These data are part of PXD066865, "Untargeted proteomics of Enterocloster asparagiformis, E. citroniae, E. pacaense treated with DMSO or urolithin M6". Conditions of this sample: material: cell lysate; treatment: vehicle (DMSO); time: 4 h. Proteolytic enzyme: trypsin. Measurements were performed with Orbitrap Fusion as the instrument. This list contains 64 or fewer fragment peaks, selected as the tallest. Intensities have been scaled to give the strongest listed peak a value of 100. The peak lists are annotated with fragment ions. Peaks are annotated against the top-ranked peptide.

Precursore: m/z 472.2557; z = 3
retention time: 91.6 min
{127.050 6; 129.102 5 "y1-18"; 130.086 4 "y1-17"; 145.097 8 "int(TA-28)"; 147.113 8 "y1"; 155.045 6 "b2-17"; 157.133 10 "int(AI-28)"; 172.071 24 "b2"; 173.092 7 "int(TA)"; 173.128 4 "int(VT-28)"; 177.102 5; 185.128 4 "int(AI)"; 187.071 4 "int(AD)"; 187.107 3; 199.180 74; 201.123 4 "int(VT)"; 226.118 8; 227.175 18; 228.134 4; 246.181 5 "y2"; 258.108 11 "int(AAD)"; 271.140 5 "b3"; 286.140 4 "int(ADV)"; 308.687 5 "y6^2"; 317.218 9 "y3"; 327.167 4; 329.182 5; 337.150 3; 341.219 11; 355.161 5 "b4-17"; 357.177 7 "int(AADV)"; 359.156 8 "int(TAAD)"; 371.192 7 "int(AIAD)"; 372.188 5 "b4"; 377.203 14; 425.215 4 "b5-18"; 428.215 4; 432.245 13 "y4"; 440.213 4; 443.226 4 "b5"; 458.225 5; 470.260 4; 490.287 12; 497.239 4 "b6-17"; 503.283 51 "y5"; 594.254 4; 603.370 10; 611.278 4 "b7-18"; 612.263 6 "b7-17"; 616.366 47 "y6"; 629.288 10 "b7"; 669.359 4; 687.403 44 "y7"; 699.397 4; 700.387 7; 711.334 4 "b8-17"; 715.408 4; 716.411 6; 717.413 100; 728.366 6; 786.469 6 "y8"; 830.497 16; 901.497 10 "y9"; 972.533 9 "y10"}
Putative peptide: GNVTAADVAIADAVK (0.99)
Chemical formula: C60H103N17O22; Monoisotopic mass: 1413.7464 Da; Matched intensity: 52%; Bond coverage: 13 of 14; Neutral mass: 1413.745 Da; Residues the ladder does not order: G1-N2